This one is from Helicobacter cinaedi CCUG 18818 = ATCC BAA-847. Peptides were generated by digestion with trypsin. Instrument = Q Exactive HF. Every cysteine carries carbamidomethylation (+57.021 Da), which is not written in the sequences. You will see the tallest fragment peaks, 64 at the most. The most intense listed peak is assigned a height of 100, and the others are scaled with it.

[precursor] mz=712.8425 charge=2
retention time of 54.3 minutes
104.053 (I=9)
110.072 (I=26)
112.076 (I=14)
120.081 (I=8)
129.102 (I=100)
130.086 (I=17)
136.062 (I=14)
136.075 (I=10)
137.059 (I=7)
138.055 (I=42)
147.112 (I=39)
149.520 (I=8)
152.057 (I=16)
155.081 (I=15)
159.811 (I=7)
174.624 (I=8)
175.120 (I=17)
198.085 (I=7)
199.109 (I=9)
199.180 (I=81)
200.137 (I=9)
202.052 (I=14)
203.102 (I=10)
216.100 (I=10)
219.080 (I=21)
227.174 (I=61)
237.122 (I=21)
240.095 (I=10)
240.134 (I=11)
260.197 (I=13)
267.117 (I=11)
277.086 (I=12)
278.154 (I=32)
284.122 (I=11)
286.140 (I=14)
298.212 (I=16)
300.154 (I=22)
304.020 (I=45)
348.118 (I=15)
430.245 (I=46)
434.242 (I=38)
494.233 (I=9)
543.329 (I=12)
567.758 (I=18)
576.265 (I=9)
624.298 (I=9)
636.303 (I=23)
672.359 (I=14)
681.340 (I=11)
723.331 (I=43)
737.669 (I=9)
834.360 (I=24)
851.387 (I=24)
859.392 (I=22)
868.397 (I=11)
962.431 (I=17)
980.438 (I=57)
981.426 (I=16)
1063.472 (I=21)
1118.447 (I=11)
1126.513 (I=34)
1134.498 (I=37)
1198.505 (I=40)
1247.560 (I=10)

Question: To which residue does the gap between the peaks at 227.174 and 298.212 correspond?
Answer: The observed gap, 71.038, agrees with the residue mass of alanine (A), 71.037.

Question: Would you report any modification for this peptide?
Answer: Yes, namely oxidation on M4.

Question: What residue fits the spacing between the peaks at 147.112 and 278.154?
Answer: Observed difference: 131.042. Matching residue: methionine (M). Residue mass: 131.040.

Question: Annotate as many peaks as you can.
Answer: 104.053 (imm M), 129.102 (y1-H2O), 130.086 (y1-NH3), 147.112 (y1), 199.180 (a2), 227.174 (b2), 278.154 (y2), 298.212 (b3), 434.242 (y4), 636.303 (y6), 723.331 (y7), 834.360 (y8-NH3), 851.387 (y8), 859.392 (b8-NH3), 962.431 (y9-H2O), 980.438 (y9), 1063.472 (y10-CH4SO), 1198.505 (y11)

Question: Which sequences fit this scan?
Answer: ILAM(ox)EQSSDGVMK 0.99

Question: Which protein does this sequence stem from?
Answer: Hemolysin secretion protein (HCBAA847_2012, A0AAI8MNZ3), residues 400 to 412.

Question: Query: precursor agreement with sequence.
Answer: The calculated m/z equals 712.8416; accordingly, the error equals +1.2 ppm.

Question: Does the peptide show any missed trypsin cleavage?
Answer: No missed cleavages.